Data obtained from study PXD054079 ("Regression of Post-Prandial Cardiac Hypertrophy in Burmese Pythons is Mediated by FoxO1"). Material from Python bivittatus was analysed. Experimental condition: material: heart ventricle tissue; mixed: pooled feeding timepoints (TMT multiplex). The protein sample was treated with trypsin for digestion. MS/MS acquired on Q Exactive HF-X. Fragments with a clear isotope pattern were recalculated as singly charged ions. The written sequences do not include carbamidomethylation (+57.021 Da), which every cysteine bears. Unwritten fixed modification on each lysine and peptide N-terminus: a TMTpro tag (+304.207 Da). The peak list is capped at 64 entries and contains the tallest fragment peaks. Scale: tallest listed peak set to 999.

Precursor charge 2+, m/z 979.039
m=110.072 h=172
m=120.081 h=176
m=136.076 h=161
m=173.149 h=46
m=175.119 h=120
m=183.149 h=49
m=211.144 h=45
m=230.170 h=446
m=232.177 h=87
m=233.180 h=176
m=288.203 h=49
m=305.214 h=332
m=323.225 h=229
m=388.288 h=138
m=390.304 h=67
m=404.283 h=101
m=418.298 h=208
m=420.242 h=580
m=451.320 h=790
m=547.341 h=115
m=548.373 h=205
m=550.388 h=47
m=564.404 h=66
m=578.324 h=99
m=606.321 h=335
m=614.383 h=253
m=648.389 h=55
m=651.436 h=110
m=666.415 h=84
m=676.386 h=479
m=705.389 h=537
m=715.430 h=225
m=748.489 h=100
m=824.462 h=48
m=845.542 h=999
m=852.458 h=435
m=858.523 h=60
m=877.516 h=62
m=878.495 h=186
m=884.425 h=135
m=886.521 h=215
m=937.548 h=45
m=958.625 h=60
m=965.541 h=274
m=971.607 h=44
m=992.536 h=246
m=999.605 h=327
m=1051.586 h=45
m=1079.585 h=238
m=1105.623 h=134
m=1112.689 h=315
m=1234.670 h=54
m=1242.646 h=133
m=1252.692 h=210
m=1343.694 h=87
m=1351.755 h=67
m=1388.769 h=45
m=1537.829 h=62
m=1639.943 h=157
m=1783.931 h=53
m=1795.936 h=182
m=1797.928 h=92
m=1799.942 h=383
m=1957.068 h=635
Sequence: DWVFLNYTYK (confidence 0.80); DWVFINYTYK (confidence 0.15)
The I/L forms fit the peaks equally well.
Explained peaks (first sequence):
mz,ion
120.081,immonium F
136.076,immonium Y
305.214,cleaved tag
420.242,b1
451.320,y1
578.324,a2
606.321,b2
614.383,y2
676.386,y8 2+
705.389,b3
715.430,y3
824.462,a4
852.458,b4
878.495,y4
937.548,a5
965.541,b5
992.536,y5
1051.586,a6
1079.585,b6
1105.623,y6
1234.670,y7-H2O
1242.646,b7
1252.692,y7
1343.694,b8
1351.755,y8
1537.829,y9
1957.068,prec